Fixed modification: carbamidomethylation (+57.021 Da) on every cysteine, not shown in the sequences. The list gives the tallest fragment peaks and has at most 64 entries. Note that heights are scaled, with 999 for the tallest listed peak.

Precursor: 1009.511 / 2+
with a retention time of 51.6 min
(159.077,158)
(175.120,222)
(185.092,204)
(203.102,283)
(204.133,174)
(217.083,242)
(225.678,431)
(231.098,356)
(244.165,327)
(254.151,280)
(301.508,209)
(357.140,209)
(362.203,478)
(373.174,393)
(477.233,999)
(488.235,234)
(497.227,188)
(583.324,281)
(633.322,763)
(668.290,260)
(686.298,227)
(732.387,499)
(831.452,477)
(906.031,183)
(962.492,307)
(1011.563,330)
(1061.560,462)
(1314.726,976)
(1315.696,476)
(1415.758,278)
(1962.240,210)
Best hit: TESGLDTPGVVMVVGVN[Deamidated]GTGK [99%]
Mods: deamidation on N17
Theoretical neutral mass: 2017.0038 Da
Intensity explained: 73%
Neutral mass: 2017.007 Da
Residues the ladder does not order: T1-E2, S3-L5, P8-V10, G15-V16, G18-T19, G20-K21
Annotated peaks: y2 (204.133); y4 (362.203); y5 (477.233); y7 (633.322); y8 (732.387); y9 (831.452); y10 (962.492); y11 (1061.560); y14 (1314.726); y15 (1415.758); b2 (231.098); b5 (488.235); b4-H2O (357.140); b7-H2O (686.298); a2 (203.102); internal GT (159.077); internal ES (217.083); internal PGV (254.151); internal SGLD (373.174); internal PGVVMV (583.324)

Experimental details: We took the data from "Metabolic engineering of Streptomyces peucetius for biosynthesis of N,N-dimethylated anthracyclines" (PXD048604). Taxonomy: Streptomyces peucetius subsp. caesius. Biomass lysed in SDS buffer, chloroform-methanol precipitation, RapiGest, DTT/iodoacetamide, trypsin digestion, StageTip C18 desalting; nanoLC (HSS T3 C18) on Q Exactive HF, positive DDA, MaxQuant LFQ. Proteins were proteolysed with trypsin. MS instrument: Q Exactive HF | fragmentation: HCD.